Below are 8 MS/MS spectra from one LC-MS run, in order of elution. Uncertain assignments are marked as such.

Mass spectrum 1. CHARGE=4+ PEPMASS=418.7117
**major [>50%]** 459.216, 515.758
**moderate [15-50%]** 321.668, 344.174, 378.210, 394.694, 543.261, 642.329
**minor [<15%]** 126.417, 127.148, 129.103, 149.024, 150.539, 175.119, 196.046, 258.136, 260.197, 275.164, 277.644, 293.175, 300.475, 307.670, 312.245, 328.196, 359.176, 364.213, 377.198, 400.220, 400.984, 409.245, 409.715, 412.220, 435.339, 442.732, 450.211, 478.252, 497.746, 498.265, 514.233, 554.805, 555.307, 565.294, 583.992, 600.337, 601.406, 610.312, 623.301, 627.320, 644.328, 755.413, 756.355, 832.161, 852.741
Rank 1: KPADMVIEAYGHGQR
Confidence: 99%
Other contenders: none close
Interpreted peaks: 175.12 -> y1 | 277.64 -> y5++ | 359.18 -> y6++ | 394.69 -> y7++ | 459.22 -> y8++ | 515.76 -> y9++ | 344.17 -> y9+++ | 565.29 -> y10++ | 377.20 -> y10+++ | 412.22 -> b4 | 543.26 -> b5 | 642.33 -> b6 | 321.67 -> b6++ | 755.41 -> b7 | 378.21 -> b7++ | 442.73 -> b8++ | 478.25 -> b9++ | 450.21 -> y8-H2O++ | 514.23 -> internal-PADMV | 627.32 -> internal-PADMVI

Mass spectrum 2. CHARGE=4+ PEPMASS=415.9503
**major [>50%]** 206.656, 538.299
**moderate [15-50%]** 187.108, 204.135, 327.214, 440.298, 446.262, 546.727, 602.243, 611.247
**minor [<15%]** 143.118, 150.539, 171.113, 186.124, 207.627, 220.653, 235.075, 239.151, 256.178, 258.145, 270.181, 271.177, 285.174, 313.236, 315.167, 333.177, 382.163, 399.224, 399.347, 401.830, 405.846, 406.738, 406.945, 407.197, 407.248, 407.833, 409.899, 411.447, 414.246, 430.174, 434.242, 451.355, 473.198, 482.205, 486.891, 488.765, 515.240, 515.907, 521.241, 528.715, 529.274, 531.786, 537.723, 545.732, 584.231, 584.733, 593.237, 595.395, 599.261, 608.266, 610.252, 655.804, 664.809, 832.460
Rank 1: VRALEESNYELEGK plus an aluminium ion in place of three protons (+23.958 Da), site not determined
Confidence: 90%
Other contenders: none close
Interpreted peaks: 204.14 -> y2 | 333.18 -> y3 | 446.26 -> y4 | 546.73 -> y9++ | 611.25 -> y10++ | 521.24 -> y13+++ | 256.18 -> b2 | 327.21 -> b3 | 440.30 -> b4 | 220.65 -> b4++ | 285.17 -> b5++ | 608.27 -> b10++ | 664.81 -> b11++ | 186.12 -> y2-H2O | 187.11 -> y2-NH3 | 315.17 -> y3-H2O | 537.72 -> y9-H2O++ | 602.24 -> y10-H2O++ | 239.15 -> b2-NH3 | 599.26 -> b10-H2O++ | 655.80 -> b11-H2O++ | 411.45 -> prec-H2O++++

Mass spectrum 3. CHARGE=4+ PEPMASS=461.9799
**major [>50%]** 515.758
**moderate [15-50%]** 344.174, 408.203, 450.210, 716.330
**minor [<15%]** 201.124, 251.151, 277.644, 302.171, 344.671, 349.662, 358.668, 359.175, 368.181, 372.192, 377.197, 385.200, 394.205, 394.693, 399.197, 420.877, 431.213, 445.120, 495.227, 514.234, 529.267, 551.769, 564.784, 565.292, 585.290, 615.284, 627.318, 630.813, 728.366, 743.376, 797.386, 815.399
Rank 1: no confident match

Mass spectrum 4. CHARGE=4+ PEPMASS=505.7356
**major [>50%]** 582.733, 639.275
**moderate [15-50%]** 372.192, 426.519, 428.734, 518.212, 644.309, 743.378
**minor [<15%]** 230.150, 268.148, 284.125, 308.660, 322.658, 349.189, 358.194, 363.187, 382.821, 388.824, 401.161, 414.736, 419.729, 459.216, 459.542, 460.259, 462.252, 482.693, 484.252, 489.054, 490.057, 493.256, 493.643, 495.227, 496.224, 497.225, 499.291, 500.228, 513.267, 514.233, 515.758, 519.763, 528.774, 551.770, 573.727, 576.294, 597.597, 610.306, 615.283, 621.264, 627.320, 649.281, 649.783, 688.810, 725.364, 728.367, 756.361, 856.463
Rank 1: unassigned

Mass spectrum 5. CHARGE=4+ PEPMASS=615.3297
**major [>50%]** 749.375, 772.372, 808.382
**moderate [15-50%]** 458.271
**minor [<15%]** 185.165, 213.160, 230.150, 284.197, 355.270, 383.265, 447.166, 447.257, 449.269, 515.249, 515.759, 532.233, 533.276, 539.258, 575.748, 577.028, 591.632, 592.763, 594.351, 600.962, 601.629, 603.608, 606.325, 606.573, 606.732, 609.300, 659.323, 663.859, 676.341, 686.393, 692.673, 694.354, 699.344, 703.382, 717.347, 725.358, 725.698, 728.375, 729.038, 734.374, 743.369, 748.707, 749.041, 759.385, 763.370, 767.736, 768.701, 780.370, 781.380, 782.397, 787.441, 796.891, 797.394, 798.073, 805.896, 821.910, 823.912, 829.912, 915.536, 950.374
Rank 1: LVAVSK[+72.0211]TKPADM[+15.9949]VIEAYGHGQR
Confidence: 20%
Other contenders: LVAVSKTK[+72.0211]PADM[+15.9949]VIEAYGHGQR, probability 5%
Same sequence; the site is what is uncertain.
Interpreted peaks for the leading candidate: 717.35 -> y6 | 515.76 -> y9++ | 780.37 -> y14++ | 692.67 -> y18+++ | 725.70 -> y19+++ | 749.38 -> y20+++ | 782.40 -> y21+++ | 213.16 -> b2 | 284.20 -> b3 | 383.27 -> b4 | 185.17 -> a2 | 355.27 -> a4

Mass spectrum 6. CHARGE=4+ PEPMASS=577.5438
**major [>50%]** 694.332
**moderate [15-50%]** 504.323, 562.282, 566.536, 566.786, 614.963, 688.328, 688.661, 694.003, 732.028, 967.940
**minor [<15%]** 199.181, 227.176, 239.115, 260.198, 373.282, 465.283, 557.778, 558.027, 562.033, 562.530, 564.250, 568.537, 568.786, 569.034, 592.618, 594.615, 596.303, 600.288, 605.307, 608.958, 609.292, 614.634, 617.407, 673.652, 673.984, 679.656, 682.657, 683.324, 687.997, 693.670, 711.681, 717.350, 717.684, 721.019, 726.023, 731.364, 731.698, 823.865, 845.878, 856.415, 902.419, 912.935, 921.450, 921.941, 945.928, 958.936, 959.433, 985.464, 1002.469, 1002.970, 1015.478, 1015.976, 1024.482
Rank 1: IITHPNFNGNTLDNDIMLIK, carrying an aluminium ion in place of three protons (+23.958 Da) at an undetermined site
Confidence: 90%
Other contenders: none close
Interpreted peaks: 260.20 -> y2 | 373.28 -> y3 | 504.32 -> y4 | 617.41 -> y5 | 985.46 -> y8 | 921.94 -> y16++ | 694.33 -> y18+++ | 732.03 -> y19+++ | 227.18 -> b2 | 465.28 -> b4 | 605.31 -> b11++ | 845.88 -> b15++ | 902.42 -> b16++ | 967.94 -> b17++ | 1024.48 -> b18++ | 912.94 -> y16-H2O++ | 596.30 -> b11-H2O++ | 958.94 -> b17-H2O++ | 959.43 -> b17-NH3++ | 1015.48 -> b18-H2O++ | 1015.98 -> b18-NH3++ | 199.18 -> a2 | 239.12 -> internal-TH

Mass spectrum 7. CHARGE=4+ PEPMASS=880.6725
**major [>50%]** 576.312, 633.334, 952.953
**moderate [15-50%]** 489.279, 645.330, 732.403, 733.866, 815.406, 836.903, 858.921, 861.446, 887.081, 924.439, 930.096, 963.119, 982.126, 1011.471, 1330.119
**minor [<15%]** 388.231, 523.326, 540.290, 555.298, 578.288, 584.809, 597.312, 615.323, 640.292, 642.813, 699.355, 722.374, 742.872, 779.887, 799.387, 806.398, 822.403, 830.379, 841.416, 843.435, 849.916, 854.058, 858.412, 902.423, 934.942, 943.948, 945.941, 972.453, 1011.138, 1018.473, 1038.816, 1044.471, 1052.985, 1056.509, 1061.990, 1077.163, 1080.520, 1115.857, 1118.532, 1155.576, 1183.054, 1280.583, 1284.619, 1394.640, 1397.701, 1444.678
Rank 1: GEGM[+15.9949]QVNTLFETSQVPDWSDPPQVQ[+0.9840]VQ[+0.9840]ETVR
Confidence: 45%
Other contenders: GEGMQVNTLFETSQVPDW[+15.9949]SDPPQVQ[+0.9840]VQ[+0.9840]ETVR, probability 10%
Same sequence; the site is what is uncertain.
Interpreted peaks for the leading candidate: 732.40 -> y6 | 861.45 -> y7 | 1397.70 -> y12 | 699.36 -> y12++ | 742.87 -> y13++ | 615.32 -> y5-H2O | 843.44 -> y7-H2O | 584.81 -> y10-NH3++ | 633.33 -> y11-NH3++ | 733.87 -> y13-H2O++

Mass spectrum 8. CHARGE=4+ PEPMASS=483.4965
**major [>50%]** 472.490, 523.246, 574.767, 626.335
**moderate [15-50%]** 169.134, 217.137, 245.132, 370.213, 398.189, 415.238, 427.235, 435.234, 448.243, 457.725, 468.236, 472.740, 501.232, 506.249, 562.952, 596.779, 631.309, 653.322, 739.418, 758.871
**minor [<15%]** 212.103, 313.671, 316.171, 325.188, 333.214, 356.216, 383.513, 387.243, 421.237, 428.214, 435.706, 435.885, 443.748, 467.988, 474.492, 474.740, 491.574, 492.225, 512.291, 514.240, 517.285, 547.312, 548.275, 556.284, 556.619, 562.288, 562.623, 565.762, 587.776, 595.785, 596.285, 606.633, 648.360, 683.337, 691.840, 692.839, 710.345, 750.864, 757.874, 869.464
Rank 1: LMAVPNLFMLETVDSVK plus an aluminium ion in place of three protons (+23.958 Da), site not determined
Confidence: 90%
Other contenders: none close
Interpreted peaks: 333.21 -> y3 | 448.24 -> y4 | 547.31 -> y5 | 648.36 -> y6 | 457.73 -> y8++ | 523.25 -> y9++ | 596.78 -> y10++ | 653.32 -> y11++ | 710.35 -> y12++ | 758.87 -> y13++ | 245.13 -> b2 | 316.17 -> b3 | 415.24 -> b4 | 512.29 -> b5 | 626.34 -> b6 | 739.42 -> b7 | 514.24 -> y9-H2O++ | 587.78 -> y10-H2O++ | 869.46 -> b8-NH3 | 217.14 -> a2 | 387.24 -> a4 | 325.19 -> internal-PNL

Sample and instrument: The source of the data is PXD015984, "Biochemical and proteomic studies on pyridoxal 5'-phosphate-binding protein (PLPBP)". Taxon: Homo sapiens. Peptides were generated by digestion with trypsin. Mass spectrometer Orbitrap Fusion ETD, fragmentation CID.